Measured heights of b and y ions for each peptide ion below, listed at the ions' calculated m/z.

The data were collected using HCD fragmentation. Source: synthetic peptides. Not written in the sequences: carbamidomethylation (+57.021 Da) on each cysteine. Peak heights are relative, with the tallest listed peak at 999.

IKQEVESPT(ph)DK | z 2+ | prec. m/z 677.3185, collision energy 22
    147.113 240 "y1"
    242.186 999 "b2"
    262.140 370 "y2"
    370.245 340 "b3"
    499.287 220 "b4"
    540.207 529 "y4"
    556.729 150 "y9²⁺"
    598.356 529 "b5"
    620.776 400 "y10²⁺"
    627.239 719 "y5"
    727.398 809 "b6"
    756.281 380 "y6"
    814.430 380 "b7"
    855.350 350 "y7"
    984.392 310 "y8"
    1092.497 220 "b9"
    1112.451 470 "y9"
    1207.524 290 "b10"

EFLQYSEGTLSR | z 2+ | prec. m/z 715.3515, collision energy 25
    175.119 30 "y1"
    262.151 80 "y2"
    277.118 380 "b2"
    375.235 70 "y3"
    390.202 130 "b3"
    456.725 10 "y8²⁺"
    476.283 40 "y4"
    518.261 100 "b4"
    520.754 90 "y9²⁺"
    533.304 250 "y5"
    577.296 180 "y10²⁺"
    650.830 10 "y11²⁺"
    662.347 190 "y6"
    681.324 70 "b5"
    749.379 709 "y7"
    768.356 10 "b6"
    912.442 999 "y8"
    1040.501 490 "y9"
    1153.585 220 "y10"

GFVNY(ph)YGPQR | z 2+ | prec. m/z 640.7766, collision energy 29
    175.119 130 "y1"
    205.097 370 "b2"
    303.178 10 "y2"
    304.166 100 "b3"
    400.230 170 "y3"
    418.208 10 "b4"
    457.252 400 "y4"
    489.197 110 "y7²⁺"
    538.732 200 "y8²⁺"
    620.315 529 "y5"
    661.238 90 "b5"
    863.345 360 "y6"
    977.388 999 "y7"
    978.376 180 "b8"
    1076.456 250 "y8"

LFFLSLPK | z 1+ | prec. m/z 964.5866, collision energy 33
    147.113 90 "y1"
    244.166 889 "y2"
    261.160 999 "b2"
    357.250 240 "y3"
    408.228 839 "b3"
    444.282 180 "y4"
    521.312 140 "b4"
    557.366 80 "y5"
    608.344 250 "b5"
    704.434 90 "y6"
    721.428 40 "b6"

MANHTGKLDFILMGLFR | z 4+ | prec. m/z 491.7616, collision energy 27
    175.119 30 "y1"
    203.085 20 "b2"
    312.170 50 "y5²⁺"
    322.187 70 "y2"
    368.712 20 "y6²⁺"
    435.271 50 "y3"
    454.187 10 "b4"
    484.735 40 "b9²⁺"
    492.293 999 "y4"
    558.269 230 "b10²⁺"
    614.811 390 "b11²⁺"
    623.333 450 "y5"
    671.353 140 "b12²⁺"
    736.417 120 "y6"
    740.351 50 "b7"
    853.435 30 "b8"
    968.462 30 "b9"
    1115.530 30 "b10"

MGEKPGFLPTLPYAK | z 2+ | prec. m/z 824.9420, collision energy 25
    318.112 227 "b3"
    446.207 227 "b4"
    478.266 318 "y4"
    666.390 182 "y12²⁺"
    747.349 45 "b7"
    789.451 227 "y7"
    860.433 182 "b8"
    902.535 91 "y8"
    1106.625 45 "y10"
    1171.618 227 "b11"
    1203.677 999 "y11"

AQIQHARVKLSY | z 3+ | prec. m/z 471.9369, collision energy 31
    182.081 180 "y1"
    200.103 599 "b2"
    269.113 190 "y2"
    313.187 30 "b3"
    382.197 40 "y3"
    403.225 20 "b7²⁺"
    418.753 60 "y7²⁺"
    452.759 30 "b8²⁺"
    487.283 380 "y8²⁺"
    510.292 30 "y4"
    516.807 50 "b9²⁺"
    551.312 290 "y9²⁺"
    573.349 80 "b10²⁺"
    578.305 20 "b5"
    607.854 999 "y10²⁺"
    609.361 20 "y5"
    616.865 40 "b11²⁺"
    671.883 100 "y11²⁺"
    765.462 30 "y6"
    836.499 70 "y7"
    973.558 110 "y8"

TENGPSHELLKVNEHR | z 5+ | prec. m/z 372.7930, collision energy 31
    156.593 50 "y2²⁺"
    175.119 569 "y1"
    231.098 180 "b2"
    278.135 30 "y4²⁺"
    312.178 639 "y2"
    327.670 180 "y5²⁺"
    391.717 320 "y6²⁺"
    425.570 210 "y10³⁺"
    441.220 230 "y3"
    448.259 180 "y7²⁺"
    454.581 220 "y11³⁺"
    486.932 110 "y12³⁺"
    504.801 130 "y8²⁺"
    505.939 90 "y13³⁺"
    555.263 999 "y4"
    569.322 240 "y9²⁺"
    637.852 110 "y10²⁺"
    654.332 829 "y5"
    681.368 160 "y11²⁺"
    782.427 280 "y6"
    895.511 130 "y7"
    1137.637 40 "y9"

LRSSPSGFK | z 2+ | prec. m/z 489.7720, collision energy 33
    147.113 549 "y1"
    270.192 50 "b2"
    294.181 160 "y2"
    314.674 20 "b6²⁺"
    343.185 30 "b7²⁺"
    351.203 90 "y3"
    357.224 40 "b3"
    433.230 20 "y8²⁺"
    438.235 40 "y4"
    444.257 130 "b4"
    535.287 70 "y5"
    541.309 10 "b5"
    622.320 40 "y6"
    628.341 120 "b6"
    685.363 999 "b7"
    709.352 140 "y7"
    832.431 400 "b8"